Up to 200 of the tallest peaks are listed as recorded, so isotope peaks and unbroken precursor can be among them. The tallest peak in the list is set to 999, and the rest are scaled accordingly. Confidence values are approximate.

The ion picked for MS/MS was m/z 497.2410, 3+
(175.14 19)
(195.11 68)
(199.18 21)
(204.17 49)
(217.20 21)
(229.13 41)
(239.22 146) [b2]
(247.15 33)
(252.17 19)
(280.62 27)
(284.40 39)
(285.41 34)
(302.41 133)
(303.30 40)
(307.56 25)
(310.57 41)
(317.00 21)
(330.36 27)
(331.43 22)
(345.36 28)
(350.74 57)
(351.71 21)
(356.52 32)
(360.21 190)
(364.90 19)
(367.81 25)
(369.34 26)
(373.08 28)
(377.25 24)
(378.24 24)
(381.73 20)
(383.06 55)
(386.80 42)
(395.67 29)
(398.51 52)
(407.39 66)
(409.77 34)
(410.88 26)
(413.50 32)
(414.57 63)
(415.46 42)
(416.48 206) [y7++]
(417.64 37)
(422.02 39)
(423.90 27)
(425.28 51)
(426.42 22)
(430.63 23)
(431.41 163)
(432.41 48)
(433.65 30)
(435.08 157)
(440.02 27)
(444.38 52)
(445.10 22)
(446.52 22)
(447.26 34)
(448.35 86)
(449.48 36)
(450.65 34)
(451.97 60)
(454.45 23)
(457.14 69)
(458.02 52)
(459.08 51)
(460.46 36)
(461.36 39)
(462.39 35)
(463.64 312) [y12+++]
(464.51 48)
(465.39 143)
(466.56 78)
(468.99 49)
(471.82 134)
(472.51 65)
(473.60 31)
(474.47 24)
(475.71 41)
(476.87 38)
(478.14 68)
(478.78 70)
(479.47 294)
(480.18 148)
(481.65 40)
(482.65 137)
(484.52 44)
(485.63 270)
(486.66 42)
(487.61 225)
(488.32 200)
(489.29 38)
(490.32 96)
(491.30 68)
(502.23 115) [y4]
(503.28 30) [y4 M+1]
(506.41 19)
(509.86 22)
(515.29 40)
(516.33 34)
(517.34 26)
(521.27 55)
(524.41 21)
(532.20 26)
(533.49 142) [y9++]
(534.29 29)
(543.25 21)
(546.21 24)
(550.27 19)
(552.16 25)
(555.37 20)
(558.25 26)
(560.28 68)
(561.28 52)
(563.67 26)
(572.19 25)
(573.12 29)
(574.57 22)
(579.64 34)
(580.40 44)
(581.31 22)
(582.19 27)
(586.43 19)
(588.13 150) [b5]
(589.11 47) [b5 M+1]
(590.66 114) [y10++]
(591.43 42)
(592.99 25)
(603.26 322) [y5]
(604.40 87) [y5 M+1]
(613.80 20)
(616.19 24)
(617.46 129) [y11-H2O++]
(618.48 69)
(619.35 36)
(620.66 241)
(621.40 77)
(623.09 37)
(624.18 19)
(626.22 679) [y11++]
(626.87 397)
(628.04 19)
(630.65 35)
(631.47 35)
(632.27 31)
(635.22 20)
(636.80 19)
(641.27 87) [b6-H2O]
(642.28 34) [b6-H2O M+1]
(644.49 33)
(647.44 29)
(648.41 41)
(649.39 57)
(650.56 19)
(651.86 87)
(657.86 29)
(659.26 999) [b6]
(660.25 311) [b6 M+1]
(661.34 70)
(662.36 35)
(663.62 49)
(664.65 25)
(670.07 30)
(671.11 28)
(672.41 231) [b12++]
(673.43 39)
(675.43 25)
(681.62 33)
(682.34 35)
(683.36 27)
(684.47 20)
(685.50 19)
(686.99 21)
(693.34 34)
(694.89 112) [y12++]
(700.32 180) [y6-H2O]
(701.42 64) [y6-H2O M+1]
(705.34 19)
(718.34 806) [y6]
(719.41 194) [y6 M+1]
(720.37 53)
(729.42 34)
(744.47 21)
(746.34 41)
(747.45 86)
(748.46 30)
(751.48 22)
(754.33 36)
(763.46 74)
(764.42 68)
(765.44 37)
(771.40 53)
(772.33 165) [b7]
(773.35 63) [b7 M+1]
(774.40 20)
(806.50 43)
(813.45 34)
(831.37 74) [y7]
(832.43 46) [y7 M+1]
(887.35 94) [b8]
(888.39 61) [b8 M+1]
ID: THADYAIDTAFHK
Probability correct: 99%
Competing matches: none
Modified residues: none
Precursor mass error: +1.0 ppm
Backbone bonds with an ion: 10 of 12
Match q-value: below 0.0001
Source protein: Uncharacterized protein (BEMITA_LOCUS13179, A0A9P0AMS6)
Organism: Bemisia tabaci
Observed mass: 1488.701 Da
Residues the ladder does not order: A10-H12

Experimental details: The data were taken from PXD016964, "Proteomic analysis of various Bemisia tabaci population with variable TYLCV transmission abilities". The sample material stems from Bemisia tabaci. Conditions of this sample: material: whole adult insects; medium: cotton seedlings. enzyme=trypsin. Source instrument: LTQ Orbitrap Velos. Fragments were measured at unit resolution, so match them within 0.5 m/z.